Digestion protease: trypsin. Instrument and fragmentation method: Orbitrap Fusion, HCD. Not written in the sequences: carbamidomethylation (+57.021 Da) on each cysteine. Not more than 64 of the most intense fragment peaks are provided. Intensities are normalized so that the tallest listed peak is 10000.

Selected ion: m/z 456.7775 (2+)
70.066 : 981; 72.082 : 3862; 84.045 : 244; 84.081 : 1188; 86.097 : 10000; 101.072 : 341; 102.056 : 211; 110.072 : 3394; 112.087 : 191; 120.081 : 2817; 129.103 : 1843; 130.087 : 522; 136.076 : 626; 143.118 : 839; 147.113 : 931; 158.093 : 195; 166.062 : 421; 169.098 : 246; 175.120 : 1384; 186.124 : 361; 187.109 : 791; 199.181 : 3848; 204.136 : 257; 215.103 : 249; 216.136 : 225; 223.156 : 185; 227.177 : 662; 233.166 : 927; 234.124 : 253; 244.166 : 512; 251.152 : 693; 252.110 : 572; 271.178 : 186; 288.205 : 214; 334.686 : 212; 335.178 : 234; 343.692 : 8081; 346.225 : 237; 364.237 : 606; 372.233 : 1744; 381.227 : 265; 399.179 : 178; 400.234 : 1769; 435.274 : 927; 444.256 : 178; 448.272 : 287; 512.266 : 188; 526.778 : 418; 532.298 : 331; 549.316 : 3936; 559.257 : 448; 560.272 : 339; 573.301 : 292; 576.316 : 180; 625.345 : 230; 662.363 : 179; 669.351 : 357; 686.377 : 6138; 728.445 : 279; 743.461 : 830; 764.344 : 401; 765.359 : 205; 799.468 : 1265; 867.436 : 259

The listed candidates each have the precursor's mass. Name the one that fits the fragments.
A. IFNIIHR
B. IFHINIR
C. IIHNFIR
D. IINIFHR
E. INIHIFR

Choice C (IIHNFIR). b and y ions matched: 3 for A, 5 for B, 11 for C, 6 for D and 4 for E.

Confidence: 0.99
Matched peaks: [(86.097, "imm L/I"), (343.692, "y5(2+)"), (686.377, "y5"), (549.316, "y4"), (199.181, "a2"), (110.072, "imm H"), (120.081, "imm F"), (400.234, "y6(2+)"), (175.120, "y1"), (799.468, "y6"), (435.274, "y3"), (251.152, "IH internal"), (227.177, "b2"), (364.237, "b3"), (252.110, "HN internal"), (669.351, "y5-NH3"), (532.298, "y4-NH3"), (346.225, "b3-H2O"), (335.178, "y5-NH3(2+)"), (625.345, "b5"), (288.205, "y2"), (158.093, "y1-NH3"), (112.087, "imm R-NH3"), (512.266, "IHNF internal"), (271.178, "y2-NH3"), (223.156, "IH-CO internal"), (399.179, "HNF internal")]